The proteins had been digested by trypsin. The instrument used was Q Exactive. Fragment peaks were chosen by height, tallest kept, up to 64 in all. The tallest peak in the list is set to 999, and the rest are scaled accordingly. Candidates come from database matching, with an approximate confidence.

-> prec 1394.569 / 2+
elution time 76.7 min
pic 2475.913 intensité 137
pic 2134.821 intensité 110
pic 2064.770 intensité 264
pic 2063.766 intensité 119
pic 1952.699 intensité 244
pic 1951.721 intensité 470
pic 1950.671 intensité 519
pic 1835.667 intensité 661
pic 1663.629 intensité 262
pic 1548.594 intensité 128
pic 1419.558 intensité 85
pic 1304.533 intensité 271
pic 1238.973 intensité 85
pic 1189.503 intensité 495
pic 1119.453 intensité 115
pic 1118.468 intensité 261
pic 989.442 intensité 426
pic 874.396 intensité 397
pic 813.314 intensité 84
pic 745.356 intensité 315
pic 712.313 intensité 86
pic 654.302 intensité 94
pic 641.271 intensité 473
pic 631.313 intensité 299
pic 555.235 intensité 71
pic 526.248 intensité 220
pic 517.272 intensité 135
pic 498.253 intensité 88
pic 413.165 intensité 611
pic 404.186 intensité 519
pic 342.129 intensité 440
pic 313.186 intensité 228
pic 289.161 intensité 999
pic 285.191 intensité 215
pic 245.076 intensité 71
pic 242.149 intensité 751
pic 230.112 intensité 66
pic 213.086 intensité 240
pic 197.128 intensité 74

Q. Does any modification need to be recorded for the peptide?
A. Modifications to report: none.

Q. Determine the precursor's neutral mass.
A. (m/z − 1.00728) × 2 = 2787.123 Da.

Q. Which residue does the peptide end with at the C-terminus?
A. Arginine, R.

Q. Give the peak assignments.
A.
* 289.161 = y2
* 404.186 = y3
* 517.272 = y4
* 631.313 = y5
* 745.356 = y6
* 874.396 = y7
* 1118.468 = y9
* 1189.503 = y10
* 1304.533 = y11
* 1419.558 = y12
* 1548.594 = y13
* 1663.629 = y14
* 1835.667 = y16
* 2063.766 = y18
* 2134.821 = y19
* 2475.913 = y22
* 242.149 = b3
* 313.186 = b4
* 654.302 = b7
* 285.191 = a4
* 213.086 = int(PD)
* 245.076 = int(DE)
* 342.129 = int(PDE)
* 413.165 = int(APDE)
* 526.248 = int(PDEAL)
* 641.271 = int(PDEALD)
* 2064.770 = y18 13C

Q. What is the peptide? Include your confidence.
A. VAAAPDEALDGDDEDDAEDENNIDNR, probability 99%

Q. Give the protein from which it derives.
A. GON7 subunit of KEOPS complex (GON7, G7MZ17, Macaca mulatta), residues 60 to 85.

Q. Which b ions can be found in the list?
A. b3, b4 and b7.

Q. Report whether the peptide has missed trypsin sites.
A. There are none.

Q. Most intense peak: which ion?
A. Identity of m/z 289.161: y2 - the last 2 residues (NR), charge 1+.